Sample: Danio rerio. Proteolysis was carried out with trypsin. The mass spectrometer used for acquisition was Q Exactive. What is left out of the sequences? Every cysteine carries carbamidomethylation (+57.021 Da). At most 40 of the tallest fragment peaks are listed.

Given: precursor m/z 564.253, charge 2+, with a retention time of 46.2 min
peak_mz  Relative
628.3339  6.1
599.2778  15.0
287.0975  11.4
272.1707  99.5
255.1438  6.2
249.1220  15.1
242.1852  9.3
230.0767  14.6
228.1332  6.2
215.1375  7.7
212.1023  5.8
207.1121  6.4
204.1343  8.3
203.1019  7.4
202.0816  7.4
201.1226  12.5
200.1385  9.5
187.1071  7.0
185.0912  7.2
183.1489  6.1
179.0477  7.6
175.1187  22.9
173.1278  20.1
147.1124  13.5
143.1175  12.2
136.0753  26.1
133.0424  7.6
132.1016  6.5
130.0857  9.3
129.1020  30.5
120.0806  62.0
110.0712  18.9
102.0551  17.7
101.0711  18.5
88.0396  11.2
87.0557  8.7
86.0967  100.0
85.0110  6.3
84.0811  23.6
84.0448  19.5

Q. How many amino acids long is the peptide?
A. Residues: 10.

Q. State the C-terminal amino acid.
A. That is arginine (R).

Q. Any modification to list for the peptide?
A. No.

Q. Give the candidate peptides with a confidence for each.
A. DNGELPDDPR (99%)

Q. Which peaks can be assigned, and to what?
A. L/I immonium = 86.0967, y2 = 272.1707, y1 = 175.1187, E-H2O immonium = 84.0448, E immonium = 102.0551, y5 = 599.2778, b2 = 230.0767, b3 = 287.0975, a1 = 88.0396, N immonium = 87.0557, a2 = 202.0816, y2-NH3 = 255.1438

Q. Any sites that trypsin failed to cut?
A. Count: 0.